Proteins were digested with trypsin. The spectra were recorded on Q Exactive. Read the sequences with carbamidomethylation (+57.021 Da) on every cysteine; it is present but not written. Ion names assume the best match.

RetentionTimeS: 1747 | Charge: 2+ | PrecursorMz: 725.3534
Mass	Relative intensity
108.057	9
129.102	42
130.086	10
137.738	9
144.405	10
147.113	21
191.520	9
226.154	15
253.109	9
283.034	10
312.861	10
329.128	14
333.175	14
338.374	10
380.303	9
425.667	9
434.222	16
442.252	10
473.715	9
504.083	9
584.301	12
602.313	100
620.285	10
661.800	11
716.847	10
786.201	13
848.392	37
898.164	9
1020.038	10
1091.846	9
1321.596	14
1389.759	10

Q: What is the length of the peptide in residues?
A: Residues: 13.

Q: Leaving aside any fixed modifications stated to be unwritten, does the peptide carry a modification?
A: None.

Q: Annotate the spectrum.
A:
602.313: y6
129.102: y1-18
848.392: b7
147.113: y1
434.222: y4
226.154: b2
329.128: int(PAC)
1321.596: y12
333.175: y3
584.301: y6-18
716.847: parent-17^2
130.086: y1-17
620.285: b5

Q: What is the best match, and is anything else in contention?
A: KPACYLDPATGEK
ID confidence: near certain
Could also be: none in contention

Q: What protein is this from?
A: Desmoplakin (DSP, A0A671Y523), residues 2010 to 2022.

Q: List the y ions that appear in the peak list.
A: y1, y3, y4, y6 and y12.